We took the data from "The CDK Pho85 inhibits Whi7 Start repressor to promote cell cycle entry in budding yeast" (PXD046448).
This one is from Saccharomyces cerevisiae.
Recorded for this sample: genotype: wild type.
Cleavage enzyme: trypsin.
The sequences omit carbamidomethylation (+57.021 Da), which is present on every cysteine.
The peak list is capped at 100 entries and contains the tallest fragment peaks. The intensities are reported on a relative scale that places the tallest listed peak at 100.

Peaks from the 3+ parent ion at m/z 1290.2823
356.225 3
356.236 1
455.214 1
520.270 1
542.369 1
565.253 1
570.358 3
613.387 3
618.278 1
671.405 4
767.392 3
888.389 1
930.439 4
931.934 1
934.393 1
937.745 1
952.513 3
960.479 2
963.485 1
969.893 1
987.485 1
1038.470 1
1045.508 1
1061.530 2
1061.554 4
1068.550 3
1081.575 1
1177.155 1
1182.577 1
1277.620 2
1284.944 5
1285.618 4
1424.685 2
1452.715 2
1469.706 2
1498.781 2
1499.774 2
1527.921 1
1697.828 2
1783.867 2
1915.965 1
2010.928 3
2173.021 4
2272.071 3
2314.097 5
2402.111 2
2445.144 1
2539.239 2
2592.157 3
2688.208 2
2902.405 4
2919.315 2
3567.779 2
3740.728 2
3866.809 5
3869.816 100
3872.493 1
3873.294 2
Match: KQVTLTCMVTDFMPEDIYVEWTNN(deam)GKTELNYK
How sure: leaning
Lower-ranked matches: KQVTLTCMVTDFMPEDIYVEWTN(deam)NGKTELNYK, doubtful
The fragments leave the site open.
Observed mass: 3867.825 Da
Peaks accounted for under the best match: [(356.23, "b3"), (455.21, "internal PEDI"), (520.27, "y4-NH3"), (542.37, "a5"), (570.36, "b5"), (618.28, "internal PEDIY"), (671.41, "b6"), (767.39, "y6"), (930.44, "y15++"), (952.51, "y8"), (1061.55, "b9"), (1277.62, "b11"), (1424.69, "b12"), (2173.02, "b18"), (2272.07, "b19"), (2314.10, "y19"), (2445.14, "y20"), (2592.16, "y21"), (2688.21, "b22"), (3740.73, "y31")]